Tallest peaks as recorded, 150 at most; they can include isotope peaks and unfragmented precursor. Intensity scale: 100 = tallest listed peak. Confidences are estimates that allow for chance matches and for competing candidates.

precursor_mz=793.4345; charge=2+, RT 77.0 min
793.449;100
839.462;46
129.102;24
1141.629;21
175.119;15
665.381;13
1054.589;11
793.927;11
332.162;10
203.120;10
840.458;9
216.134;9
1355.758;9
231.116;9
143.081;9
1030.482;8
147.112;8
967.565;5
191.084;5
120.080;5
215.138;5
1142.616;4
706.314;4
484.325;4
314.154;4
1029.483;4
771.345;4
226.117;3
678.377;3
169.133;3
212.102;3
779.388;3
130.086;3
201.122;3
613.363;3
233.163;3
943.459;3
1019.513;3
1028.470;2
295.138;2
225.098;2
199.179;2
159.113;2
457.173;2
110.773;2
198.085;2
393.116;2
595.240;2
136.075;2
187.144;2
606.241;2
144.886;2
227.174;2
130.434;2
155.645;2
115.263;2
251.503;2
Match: MVTLSSKPEEPLVR
Match confidence: 0.99
Modifications: none | Molecular formula: C69H120N18O22S | Calculated mass: 1584.8545 Da | Cleavages seen: 9 of 13 | Taxon: Mus musculus
Marked peaks:
175.119: y(1) +R
484.325: y(4) +PLV
613.363: y(5) +E
839.462: y(7) +PE
967.565: y(8) +K
1054.589: y(9) +S
1141.629: y(10) +S
1355.758: y(12) +TL
678.377: y(12)^2+
231.116: b(2) +MV
332.162: b(3) +T
314.154: b(3)-H2O
203.120: a(2)
187.144: int TL-CO
201.122: int VT
215.138: int TL
216.134: int SK
840.458: y(7) iso1

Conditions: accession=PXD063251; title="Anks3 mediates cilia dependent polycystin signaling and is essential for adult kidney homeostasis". The sample comes from Mus musculus. Anti-Anks3 immunoprecipitation with Protein G magnetic beads; SDS-PAGE, 75 kDa band excised, in-gel reduction, alkylation and trypsin digestion; nanoACQUITY C18 nanoLC, Orbitrap HCD MS/MS, label-free quantitation, triplicate injections. Sample conditions: strain: Pkd1 flox/flox; Pax8rtTA; TetOCre; material: primary kidney cell culture; extract: anti-Anks3 immunoprecipitate, 75 kDa gel band. enzyme=trypsin. Spectra from Q Exactive Plus.